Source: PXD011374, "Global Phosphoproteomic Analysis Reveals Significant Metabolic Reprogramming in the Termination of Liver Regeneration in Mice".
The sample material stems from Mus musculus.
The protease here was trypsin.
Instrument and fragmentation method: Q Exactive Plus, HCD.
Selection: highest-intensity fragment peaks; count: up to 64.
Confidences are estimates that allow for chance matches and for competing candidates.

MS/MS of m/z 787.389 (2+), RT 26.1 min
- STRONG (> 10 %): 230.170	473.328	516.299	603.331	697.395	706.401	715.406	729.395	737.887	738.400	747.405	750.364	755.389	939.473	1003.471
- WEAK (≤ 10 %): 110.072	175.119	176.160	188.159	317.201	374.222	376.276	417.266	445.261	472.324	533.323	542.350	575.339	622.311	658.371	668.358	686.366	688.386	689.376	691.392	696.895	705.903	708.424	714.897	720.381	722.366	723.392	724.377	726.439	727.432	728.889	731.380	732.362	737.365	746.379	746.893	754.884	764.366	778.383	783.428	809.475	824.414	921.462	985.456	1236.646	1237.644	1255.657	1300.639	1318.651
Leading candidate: [TMT6plex]-SGAASM[Oxidation]PSS[Phospho]PK[TMT6plex]
Confidence: high
Other possibilities: -
Modified residues: a TMT 6/10/11-plex tag on the N-terminus, oxidation on M6, phosphorylation on S9 and a TMT 6/10/11-plex tag on K11 | Molecular formula: C57[13C]8H111N14[15N]2O24PS | Calculated mass: 1572.7625 Da | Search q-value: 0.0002 | Source protein: Pleckstrin homology-like domain family B member 2 (Phldb2, Q8K1N2) | Measured neutral mass: 1572.763 Da
Annotated peaks:
mz,ion
376.276,y1 +K[TMT6plex]
473.328,y2 +P
824.414,y5 +PSS[Phospho]
317.201,b1 +[TMT6plex]-S
374.222,b2 +G
445.261,b3 +A
516.299,b4 +A
603.331,b5 +S
750.364,b6 +M[Oxidation]
542.350,y3-H3PO4
622.311,y3-H2O
726.439,y5-H3PO4
686.366,b6-CH4SO
732.362,b6-H2O
1003.471,b9-H3PO4
417.266,a3
575.339,a5
722.366,a6
738.400,precursor-H3PO4++
755.389,precursor-CH4SO++
778.383,precursor-H2O++
230.170,cleaved tag